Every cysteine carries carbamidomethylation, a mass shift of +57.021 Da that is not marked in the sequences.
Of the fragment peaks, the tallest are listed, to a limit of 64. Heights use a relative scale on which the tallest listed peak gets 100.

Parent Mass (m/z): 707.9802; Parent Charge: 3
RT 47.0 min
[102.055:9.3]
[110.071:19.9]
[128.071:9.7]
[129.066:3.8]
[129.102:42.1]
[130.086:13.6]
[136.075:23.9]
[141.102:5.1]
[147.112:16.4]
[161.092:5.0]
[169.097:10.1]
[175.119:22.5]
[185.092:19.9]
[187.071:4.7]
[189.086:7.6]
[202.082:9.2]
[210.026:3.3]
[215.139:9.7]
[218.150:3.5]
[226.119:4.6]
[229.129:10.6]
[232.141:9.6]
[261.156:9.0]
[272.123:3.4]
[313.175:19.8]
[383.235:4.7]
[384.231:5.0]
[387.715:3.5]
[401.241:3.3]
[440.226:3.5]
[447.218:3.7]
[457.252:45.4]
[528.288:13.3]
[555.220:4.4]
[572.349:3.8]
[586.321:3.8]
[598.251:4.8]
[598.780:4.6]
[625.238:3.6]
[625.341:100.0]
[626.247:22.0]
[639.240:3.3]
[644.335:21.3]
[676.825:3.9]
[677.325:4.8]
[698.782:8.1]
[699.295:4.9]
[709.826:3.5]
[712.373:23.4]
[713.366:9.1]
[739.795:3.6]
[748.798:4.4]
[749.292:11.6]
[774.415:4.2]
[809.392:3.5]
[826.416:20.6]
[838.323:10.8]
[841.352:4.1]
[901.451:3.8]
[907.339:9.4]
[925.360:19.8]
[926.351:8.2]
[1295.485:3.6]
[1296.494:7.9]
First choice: TSGGDHAPDSPSGENSPAPQGR via the M+1 peak (prob. 90%)
Molecular formula: C84H129N29O36; Calculated monoisotopic mass: 2119.9155 Da; Share of listed intensity explained: 61%; Cleavages seen: 12 of 21; Protein match: Structure-specific endonuclease subunit MUS81 (MUS81, Q96NY9)
Peaks accounted for: {"102.06": "immonium E", "110.07": "immonium H", "141.10": "AP-CO internal", "161.09": "a2", "169.10": "AP internal", "175.12": "y1", "185.09": "SP internal", "187.07": "GE internal", "189.09": "b2", "202.08": "NS internal", "226.12": "PQ internal", "229.13": "y4²⁺", "232.14": "y2", "272.12": "SPS internal", "313.18": "y6²⁺", "440.23": "y4-NH3", "457.25": "y4", "528.29": "y5", "555.22": "b6", "598.78": "y12²⁺", "625.34": "y6", "626.25": "b7", "712.37": "y7", "739.80": "b16-H2O²⁺", "748.80": "b16²⁺", "809.39": "y8-NH3", "826.42": "y8", "838.32": "b9", "925.36": "b10"}

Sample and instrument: Material from Homo sapiens was analysed. The sample: strain: primary erythroid progenitor (CFU-E) cells; material: whole cell lysate; clinical group: healthy donor; treatment: unstimulated, growth factor deprived; method: label-free LC-MS/MS, Q Exactive. The digesting enzyme was trypsin. Fragmentation used: HCD.